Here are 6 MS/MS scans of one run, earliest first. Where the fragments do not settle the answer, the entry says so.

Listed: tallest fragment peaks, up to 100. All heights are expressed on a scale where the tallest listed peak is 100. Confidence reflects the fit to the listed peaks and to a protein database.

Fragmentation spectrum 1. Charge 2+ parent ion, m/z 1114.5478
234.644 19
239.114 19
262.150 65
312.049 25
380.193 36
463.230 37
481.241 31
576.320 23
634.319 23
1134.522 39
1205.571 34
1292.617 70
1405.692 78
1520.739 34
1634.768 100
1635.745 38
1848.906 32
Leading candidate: LEHTINN(deam)LSASGENLTAAESR
Confidence: 0.85
Other possibilities: LEHTIN(deam)NLSASGENLTAAESR (0.10)
The doubt is over which residue is modified.
Mass error: +4.2 ppm
Share of listed intensity explained: 88%
Species: Bacillus subtilis
Order not shown by the fragments: L1-H3, S11-L15, T16-E19, S20-R21
Fragment ions (first sequence): [(262.150, "y2"), (634.319, "y6"), (1134.522, "y11"), (1205.571, "y12"), (1292.617, "y13"), (1405.692, "y14"), (1520.739, "y15"), (1634.768, "y16"), (1848.906, "y18"), (380.193, "b3"), (481.241, "b4"), (463.230, "b4-H2O"), (576.320, "b5-H2O"), (239.114, "internal HT")]

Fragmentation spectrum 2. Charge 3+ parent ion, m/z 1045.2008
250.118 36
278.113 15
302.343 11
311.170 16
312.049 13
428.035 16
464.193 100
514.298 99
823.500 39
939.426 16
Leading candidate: NYWIGVSAIFDQGEGAM(ox)SAPAKPVIPNVGK isolated at M+1
Confidence: 0.60
Other possibilities: nothing close
Fragment ions: [(514.298, "y5"), (823.500, "y8"), (278.113, "b2"), (464.193, "b3"), (250.118, "a2"), (311.170, "internal PNV")]

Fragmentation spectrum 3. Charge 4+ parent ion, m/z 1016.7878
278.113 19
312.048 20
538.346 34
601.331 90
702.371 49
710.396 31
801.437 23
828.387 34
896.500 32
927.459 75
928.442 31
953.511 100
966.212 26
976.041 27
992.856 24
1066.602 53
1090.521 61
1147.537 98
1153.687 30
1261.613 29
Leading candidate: AIYHDVEVYGIYN(deam)GYAGLISGKIEKLELGSVGDIIHR isolated at M+1
Confidence: 0.70
Other possibilities: AIYHDVEVYGIYNGYAGLISGKIEKLELGSVGDIIHR isolated at M+2 (0.20)
Deamidation and a 13C precursor both add about 1 Da.
Species: Bacillus subtilis
Fragment ions (first sequence): [(538.346, "y4"), (710.396, "y6"), (896.500, "y8"), (953.511, "y9"), (1066.602, "y10"), (976.041, "y18++"), (828.387, "b7"), (927.459, "b8"), (1090.521, "b9"), (1147.537, "b10")]

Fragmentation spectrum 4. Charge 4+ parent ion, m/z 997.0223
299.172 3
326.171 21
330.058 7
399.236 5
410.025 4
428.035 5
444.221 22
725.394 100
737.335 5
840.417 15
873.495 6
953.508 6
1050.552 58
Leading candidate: GETAAIM(ox)NDRSVETVVGMLAVLKAGAAYVPLDPALPGDR isolated at M+1
Confidence: 0.30
Other possibilities: GETAAIMNDRSVETVVGM(ox)LAVLKAGAAYVPLDPALPGDR isolated at M+1 (0.25)
The doubt is over which residue is modified.
Fragment ions (first sequence): [(444.221, "y4"), (725.394, "y7"), (840.417, "y8"), (953.508, "y9"), (1050.552, "y10"), (737.335, "b14-H2O++"), (326.171, "internal PLD")]

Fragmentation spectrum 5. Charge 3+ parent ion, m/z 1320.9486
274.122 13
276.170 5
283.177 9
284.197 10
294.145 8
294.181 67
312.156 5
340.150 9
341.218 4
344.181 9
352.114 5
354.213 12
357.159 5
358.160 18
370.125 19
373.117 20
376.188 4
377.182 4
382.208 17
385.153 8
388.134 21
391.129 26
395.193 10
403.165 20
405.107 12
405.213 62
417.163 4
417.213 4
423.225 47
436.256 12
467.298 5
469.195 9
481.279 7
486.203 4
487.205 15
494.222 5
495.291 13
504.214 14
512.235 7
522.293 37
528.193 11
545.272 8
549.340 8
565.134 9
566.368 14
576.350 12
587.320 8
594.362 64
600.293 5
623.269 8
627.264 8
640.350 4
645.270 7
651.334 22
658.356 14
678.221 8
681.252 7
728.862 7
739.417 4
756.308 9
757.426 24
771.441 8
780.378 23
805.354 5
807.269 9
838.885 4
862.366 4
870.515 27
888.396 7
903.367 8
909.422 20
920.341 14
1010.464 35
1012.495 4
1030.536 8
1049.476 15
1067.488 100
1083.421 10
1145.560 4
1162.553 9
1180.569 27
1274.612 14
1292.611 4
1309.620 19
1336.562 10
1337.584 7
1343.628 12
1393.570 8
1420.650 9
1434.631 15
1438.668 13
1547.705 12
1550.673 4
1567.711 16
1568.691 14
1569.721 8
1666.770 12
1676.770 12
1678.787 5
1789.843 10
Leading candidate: LVAGPGVYIC(cam)DEC(cam)IELC(cam)TEIVEEELGTEEEVEFK isolated at M+2
Confidence: 0.99
Other possibilities: nothing close
Share of listed intensity explained: 73%
Species: Bacillus subtilis
Order not shown by the fragments: L1-A3, P5-G6, C17-I20, F33-K34
Fragment ions: [(294.181, "y2"), (423.225, "y3"), (522.293, "y4"), (651.334, "y5"), (780.378, "y6"), (909.422, "y7"), (1010.464, "y8"), (1067.488, "y9"), (1180.569, "y10"), (1309.620, "y11"), (1438.668, "y12"), (1567.711, "y13"), (1666.770, "y14"), (284.197, "b3"), (341.218, "b4"), (495.291, "b6"), (594.362, "b7"), (757.426, "b8"), (870.515, "b9"), (1030.536, "b10"), (1145.560, "b11"), (1274.612, "b12"), (1434.631, "b13"), (1547.705, "b14"), (1676.770, "b15"), (1789.843, "b16"), (276.170, "y2-H2O"), (405.213, "y3-H2O"), (1049.476, "y9-H2O"), (1162.553, "y10-H2O"), (1292.611, "y11-NH3"), (1420.650, "y12-H2O"), (1550.673, "y13-NH3"), (576.350, "b7-H2O"), (739.417, "b8-H2O"), (467.298, "a6"), (566.368, "a7"), (274.122, "internal IC(cam)"), (340.150, "internal VEE-H2O"), (344.181, "internal TEI"), (358.160, "internal VEE"), (370.125, "internal EEE-H2O"), (373.117, "internal C(cam)TE-H2O"), (376.188, "internal VEF"), (385.153, "internal EC(cam)I-H2O"), (388.134, "internal EEE"), (391.129, "internal C(cam)TE"), (403.165, "internal EC(cam)I"), (405.107, "internal C(cam)DE"), (417.163, "internal GTEE"), (417.213, "internal PGVY"), (487.205, "internal VEEE"), (504.214, "internal ELC(cam)T"), (565.134, "internal C(cam)DEC(cam)")]

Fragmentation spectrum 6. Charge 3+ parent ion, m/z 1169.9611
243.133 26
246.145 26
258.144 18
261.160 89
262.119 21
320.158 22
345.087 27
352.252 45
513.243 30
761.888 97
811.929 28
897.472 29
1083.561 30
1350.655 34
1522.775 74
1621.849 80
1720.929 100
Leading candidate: IFISSLYWHFLDVVWIFIFTGVYLMGLGGL isolated at M+1
Confidence: 0.60
Other possibilities: nothing close
Fragment ions: [(246.145, "y3"), (261.160, "b2"), (1522.775, "b12"), (761.888, "b12++"), (1621.849, "b13"), (1720.929, "b14"), (258.144, "internal TGV"), (320.158, "internal GVY"), (513.243, "internal HFLD")]

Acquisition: This one is from Bacillus subtilis. Peptides were generated by digestion with trypsin. Tandem mass spectra were obtained on TripleTOF 5600.